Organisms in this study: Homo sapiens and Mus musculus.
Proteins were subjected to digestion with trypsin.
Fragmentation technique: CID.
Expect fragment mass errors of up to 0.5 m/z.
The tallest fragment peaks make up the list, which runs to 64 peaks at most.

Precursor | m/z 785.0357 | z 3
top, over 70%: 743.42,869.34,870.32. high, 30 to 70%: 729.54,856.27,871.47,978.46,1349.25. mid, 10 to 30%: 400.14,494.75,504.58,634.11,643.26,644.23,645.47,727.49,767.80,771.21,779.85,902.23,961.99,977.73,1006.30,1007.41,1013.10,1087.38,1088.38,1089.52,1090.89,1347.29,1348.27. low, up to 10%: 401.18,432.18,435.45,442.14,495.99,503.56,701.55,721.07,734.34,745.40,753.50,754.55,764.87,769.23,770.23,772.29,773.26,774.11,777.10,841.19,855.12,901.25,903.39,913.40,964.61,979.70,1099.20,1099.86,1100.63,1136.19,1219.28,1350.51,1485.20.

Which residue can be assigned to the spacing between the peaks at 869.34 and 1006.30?
Gap of 136.96 observed, consistent with residue mass 137.06 for histidine (H).

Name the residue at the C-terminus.
It is arginine (R).

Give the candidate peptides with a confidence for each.
1. [+229.1629]-TTPDGSIGEMEHPENEPAGR (prob. 99%)

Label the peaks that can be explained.
y4 at 400.14; y4 isotope at 401.18; b2 at 432.18; y9++ at 503.56; y11++ at 634.11; y6 at 643.26; b4 at 644.23; b6-H2O at 770.23; b14++ at 856.27; y8 at 869.34; b7 at 901.25; b16++ at 977.73; y9 at 1006.30; b9 at 1087.38

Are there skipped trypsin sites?
No.

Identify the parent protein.
Protocadherin 1 (Pcdh1, E0CXD4, Mus musculus), residues 338 to 357.